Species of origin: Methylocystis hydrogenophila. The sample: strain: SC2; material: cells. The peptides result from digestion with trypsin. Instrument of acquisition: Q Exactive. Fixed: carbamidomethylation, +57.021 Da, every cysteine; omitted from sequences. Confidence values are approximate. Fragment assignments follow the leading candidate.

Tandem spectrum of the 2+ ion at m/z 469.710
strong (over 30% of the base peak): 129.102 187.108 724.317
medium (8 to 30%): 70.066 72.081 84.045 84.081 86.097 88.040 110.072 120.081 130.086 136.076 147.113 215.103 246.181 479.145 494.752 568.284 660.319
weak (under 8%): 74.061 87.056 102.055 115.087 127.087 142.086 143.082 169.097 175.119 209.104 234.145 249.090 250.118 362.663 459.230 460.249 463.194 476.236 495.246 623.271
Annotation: y(1) +K 147.113 | y(2) +V 246.181 | y(4) +DD 476.236 | y(5) +M(+15.99) 623.271 | y(6) +T 724.317 | y(6)(2+) 362.663 | b(2) +DV 215.103 | y(1)-H2O 129.102 | y(1)-NH3 130.086 | y(6)-CH4SO 660.319 | a(1) 88.040 | a(2) 187.108 | int. TM(+15.99) 249.090 | int. TM(+15.99)DD 479.145 | Imm-V 72.081 | Imm-T 74.061 | Imm-K-NH3 84.081
Top hit: DVTM(+15.99)DDVK
Conf.: 0.99
Alternative assignments: none in contention
PTMs: oxidation on M4
Formula: C37H63N9O17S
Intensity explained: 65%
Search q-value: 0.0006
Protein match: Cytochrome-c peroxidase (EHO51_08625, A0A3G8M7K4)
Residues: 170-177
Neutral mass: 937.405 Da